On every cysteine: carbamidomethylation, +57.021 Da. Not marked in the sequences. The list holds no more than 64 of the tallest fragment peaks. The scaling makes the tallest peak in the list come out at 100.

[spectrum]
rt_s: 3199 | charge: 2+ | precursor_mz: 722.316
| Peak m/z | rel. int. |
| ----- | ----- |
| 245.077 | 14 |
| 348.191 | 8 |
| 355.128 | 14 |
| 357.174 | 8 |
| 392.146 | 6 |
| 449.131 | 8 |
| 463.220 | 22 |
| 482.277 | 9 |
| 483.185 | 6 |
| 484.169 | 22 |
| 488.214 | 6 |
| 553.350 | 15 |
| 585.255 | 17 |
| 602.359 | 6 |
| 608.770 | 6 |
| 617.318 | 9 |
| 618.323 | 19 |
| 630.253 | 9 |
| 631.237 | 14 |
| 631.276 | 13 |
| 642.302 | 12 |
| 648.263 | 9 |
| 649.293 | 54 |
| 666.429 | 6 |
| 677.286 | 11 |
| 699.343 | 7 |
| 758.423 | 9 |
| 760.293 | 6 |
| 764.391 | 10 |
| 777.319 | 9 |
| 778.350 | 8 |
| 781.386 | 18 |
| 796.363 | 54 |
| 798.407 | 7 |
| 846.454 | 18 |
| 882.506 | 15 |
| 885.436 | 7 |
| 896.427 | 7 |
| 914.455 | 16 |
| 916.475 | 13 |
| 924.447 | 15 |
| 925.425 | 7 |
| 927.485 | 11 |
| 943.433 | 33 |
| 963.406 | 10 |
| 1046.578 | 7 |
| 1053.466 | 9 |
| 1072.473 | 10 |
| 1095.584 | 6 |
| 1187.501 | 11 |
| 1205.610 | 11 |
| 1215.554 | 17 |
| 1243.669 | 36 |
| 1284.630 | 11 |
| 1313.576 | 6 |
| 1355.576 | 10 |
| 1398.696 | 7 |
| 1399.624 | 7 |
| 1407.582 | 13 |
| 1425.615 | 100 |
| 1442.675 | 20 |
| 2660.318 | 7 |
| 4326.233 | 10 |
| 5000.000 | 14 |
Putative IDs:
  QQDEFFWDSNK, probability 99%
PTMs: none; Monoisotopic mass: 1442.6103 Da; Share of listed intensity explained: 34%; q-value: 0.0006; Precursor neutral mass: 1442.617 Da
Peak annotations: 348.191 y3+; 355.128 b3-NH3+; 392.146 int DEF; 463.220 y4+; 483.185 b4-H2O+; 484.169 b4-NH3+; 630.253 b5-H2O+; 631.237 b5-NH3+; 648.263 b5+; 649.293 y5+; 777.319 b6-H2O+; 778.350 y6-H2O+; 796.363 y6+; 925.425 y7-H2O+; 943.433 y7+; 963.406 b7-H2O+; 1072.473 y8+; 1187.501 y9+

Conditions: The sample is from Adineta vaga. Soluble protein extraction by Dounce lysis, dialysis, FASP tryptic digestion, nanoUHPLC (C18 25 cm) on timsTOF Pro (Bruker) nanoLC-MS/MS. Recorded for this sample: material: whole animal soluble protein extract. Digestion enzyme: trypsin. Analysis was carried out on timsTOF Pro.